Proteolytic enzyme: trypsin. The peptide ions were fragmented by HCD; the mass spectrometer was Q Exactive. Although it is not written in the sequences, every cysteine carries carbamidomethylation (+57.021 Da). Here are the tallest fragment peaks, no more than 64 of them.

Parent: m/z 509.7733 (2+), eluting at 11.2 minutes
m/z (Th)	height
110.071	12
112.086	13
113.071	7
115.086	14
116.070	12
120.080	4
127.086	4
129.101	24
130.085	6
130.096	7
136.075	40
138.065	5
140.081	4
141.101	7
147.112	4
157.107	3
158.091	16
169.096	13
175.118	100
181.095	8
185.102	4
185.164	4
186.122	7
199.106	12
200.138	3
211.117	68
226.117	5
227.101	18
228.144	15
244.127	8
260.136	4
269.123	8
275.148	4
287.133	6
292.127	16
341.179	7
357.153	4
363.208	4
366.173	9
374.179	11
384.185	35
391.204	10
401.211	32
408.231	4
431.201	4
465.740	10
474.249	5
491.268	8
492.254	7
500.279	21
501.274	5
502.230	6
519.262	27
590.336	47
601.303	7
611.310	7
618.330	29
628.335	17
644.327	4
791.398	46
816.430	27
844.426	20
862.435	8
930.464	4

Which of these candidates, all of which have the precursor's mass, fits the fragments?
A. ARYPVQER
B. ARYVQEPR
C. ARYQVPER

ARYQVPER, candidate C.

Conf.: 0.99
What each peak is:
- y1+, 175.118
- y3+, 401.211
- y4+, 500.279
- y5+, 628.335
- y6+, 791.398
- y7++, 474.249
- b2+, 228.144
- b3+, 391.204
- b4+, 519.262
- b4++, 260.136
- b5+, 618.330
- b7+, 844.426
- y1-H2O+, 157.107
- y1-NH3+, 158.091
- y2-NH3+, 287.133
- y3-NH3+, 384.185
- y5-NH3+, 611.310
- y7-NH3+, 930.464
- y7-NH3++, 465.740
- b2-NH3+, 211.117
- b3-NH3+, 374.179
- b5-NH3+, 601.303
- a3+, 363.208
- a4+, 491.268
- a5+, 590.336
- a7+, 816.430
- int. PE-CO, 199.106
- int. PE, 227.101
- int. YQ, 292.127
- immonium R-NH3, 112.086
- immonium Y, 136.075